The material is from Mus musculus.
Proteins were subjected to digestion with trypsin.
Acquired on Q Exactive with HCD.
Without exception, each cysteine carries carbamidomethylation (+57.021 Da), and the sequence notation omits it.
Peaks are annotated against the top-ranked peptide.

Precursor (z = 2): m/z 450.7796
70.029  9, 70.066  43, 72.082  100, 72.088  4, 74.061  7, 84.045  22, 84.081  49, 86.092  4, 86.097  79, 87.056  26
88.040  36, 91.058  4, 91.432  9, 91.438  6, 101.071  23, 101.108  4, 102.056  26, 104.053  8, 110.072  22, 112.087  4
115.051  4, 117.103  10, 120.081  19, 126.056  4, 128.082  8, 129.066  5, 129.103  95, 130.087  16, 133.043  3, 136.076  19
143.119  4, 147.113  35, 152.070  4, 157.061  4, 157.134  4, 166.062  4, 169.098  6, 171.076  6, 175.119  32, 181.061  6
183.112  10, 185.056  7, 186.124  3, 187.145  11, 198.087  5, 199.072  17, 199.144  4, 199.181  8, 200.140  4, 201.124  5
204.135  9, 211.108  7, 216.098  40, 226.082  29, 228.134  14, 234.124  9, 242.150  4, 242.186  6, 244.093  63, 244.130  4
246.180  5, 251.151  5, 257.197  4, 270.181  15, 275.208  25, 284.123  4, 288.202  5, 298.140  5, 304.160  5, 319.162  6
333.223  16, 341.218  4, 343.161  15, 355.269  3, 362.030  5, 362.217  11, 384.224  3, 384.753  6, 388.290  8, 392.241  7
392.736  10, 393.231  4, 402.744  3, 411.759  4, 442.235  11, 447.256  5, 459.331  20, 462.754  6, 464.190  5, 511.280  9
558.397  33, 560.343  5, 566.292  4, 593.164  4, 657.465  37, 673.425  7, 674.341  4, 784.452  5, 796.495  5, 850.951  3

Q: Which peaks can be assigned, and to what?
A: 147.113 -> y1+; 275.208 -> y2+; 388.290 -> y3+; 459.331 -> y4+; 558.397 -> y5+; 657.465 -> y6+; 244.093 -> b2+; 343.161 -> b3+; 442.235 -> b4+; 129.103 -> y1-H2O+; 130.087 -> y1-NH3+; 257.197 -> y2-H2O+; 384.753 -> y7-H2O++; 226.082 -> b2-H2O+; 87.056 -> a1+; 216.098 -> a2+; 270.181 -> internal VVA; 72.082 -> imm(V); 84.045 -> imm(E-H2O); 84.081 -> imm(K-NH3); 86.097 -> imm(L/I); 101.108 -> imm(K); 102.056 -> imm(E)

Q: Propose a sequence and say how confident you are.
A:
1. NEVVAIKK, probability 99%

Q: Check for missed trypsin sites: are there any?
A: 1, located after K7.

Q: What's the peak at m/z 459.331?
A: The annotation at m/z 459.331 is y4+, which stands for the last 4 residues (AIKK), charge 1+.

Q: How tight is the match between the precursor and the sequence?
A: Calculated m/z 450.7793 implies an error of +0.7 ppm.